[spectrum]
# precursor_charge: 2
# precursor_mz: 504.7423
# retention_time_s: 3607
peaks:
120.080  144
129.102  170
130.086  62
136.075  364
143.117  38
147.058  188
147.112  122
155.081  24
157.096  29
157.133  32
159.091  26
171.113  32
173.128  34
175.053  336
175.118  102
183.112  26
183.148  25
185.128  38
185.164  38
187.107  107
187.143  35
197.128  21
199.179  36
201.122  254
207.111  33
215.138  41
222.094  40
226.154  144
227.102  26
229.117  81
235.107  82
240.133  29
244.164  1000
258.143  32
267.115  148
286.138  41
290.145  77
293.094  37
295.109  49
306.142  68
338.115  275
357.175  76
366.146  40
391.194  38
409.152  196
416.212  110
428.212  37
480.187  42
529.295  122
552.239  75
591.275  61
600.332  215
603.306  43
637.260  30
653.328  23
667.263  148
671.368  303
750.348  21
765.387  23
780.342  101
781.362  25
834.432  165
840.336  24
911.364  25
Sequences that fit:
#1 (carb)-MYAALGDPK (prob. 0.99)
Modifications: carbamylation on the N-terminus
Calculated monoisotopic mass: 1007.4746 Da
Error: -4.5 ppm
Explained intensity: 66%
Bonds covered: 7 of 8
Protein: DNA-dependent protein kinase catalytic subunit (PRKDC, P78527)
Residues: 3613-3621
Order not fixed by the main ion series: G6-D7
Fragment assignments: 147.112: y1; 244.164: y2; 416.212: y4; 529.295: y5; 600.332: y6; 671.368: y7; 834.432: y8; 175.053: b1; 338.115: b2; 409.152: b3; 480.187: b4; 129.102: y1-H2O; 130.086: y1-NH3; 226.154: y2-H2O; 147.058: a1; 143.117: int. LG-CO; 157.133: int. AL-CO; 171.113: int. LG; 185.128: int. AL; 207.111: int. YA-CO; 235.107: int. YA; 286.138: int. LGD; 306.142: int. YAA; 357.175: int. ALGD; 136.075: Y immonium

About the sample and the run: Source organism: Homo sapiens. The sample: run type: fraction series; strain: HEK293; material: cells; dose: 1 mg peptide; fraction: 01. For digestion, trypsin was used. Precursors were fragmented using HCD.